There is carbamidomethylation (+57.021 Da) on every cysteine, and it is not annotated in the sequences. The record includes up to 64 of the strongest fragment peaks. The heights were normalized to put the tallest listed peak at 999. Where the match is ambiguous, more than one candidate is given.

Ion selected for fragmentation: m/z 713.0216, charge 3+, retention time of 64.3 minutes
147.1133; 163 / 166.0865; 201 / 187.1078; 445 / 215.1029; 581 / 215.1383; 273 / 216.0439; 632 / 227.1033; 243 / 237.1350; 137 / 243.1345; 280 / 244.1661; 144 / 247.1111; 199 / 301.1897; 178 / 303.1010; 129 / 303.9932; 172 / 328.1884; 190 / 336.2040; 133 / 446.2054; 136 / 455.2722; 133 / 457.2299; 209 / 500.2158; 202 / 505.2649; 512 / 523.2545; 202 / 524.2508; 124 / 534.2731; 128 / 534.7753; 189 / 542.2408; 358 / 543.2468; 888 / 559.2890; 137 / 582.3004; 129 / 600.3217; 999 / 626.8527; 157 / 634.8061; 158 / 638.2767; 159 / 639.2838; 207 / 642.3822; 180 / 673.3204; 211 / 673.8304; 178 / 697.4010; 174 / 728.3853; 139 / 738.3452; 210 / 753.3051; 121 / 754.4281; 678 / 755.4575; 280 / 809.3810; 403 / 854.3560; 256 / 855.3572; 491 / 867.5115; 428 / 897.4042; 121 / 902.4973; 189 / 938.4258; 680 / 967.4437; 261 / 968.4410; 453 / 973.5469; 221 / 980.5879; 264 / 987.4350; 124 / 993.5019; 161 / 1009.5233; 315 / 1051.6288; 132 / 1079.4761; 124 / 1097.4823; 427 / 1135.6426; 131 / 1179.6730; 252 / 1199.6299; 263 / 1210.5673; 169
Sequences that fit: {"VHVSEEGAEPEAM[Oxidation]LEVLGPK": "confident"}
Modifications: oxidation on M13
Theoretical neutral mass: 2136.0409 Da
Error: +1.0 ppm
Bonds covered: 12 of 19
Protein match: Gelsolin (GSN, Q3SX14)
Location: 207-226
Residues the ladder does not order: V1-H2, S4-G7, P10-E11, E15-L17
Peak labels: 147.1133: y(1); 237.1350: b(2); 244.1661: y(2); 301.1897: y(3); 336.2040: b(3); 534.2731: b(5)-H2O; 600.3217: y(11)^2; 642.3822: y(6); 738.3452: b(7); 755.4575: y(7); 809.3810: b(8); 902.4973: y(8); 938.4258: b(9); 973.5469: y(9); 1135.6426: y(11)-CH4SO; 1199.6299: y(11)

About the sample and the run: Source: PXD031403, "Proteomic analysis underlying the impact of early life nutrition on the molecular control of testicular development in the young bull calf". Material from Bos taurus was analysed. The sample: material: testes parenchyma. Enzymatic digestion was performed using trypsin. Precursors were fragmented using HCD; instrument: Q Exactive.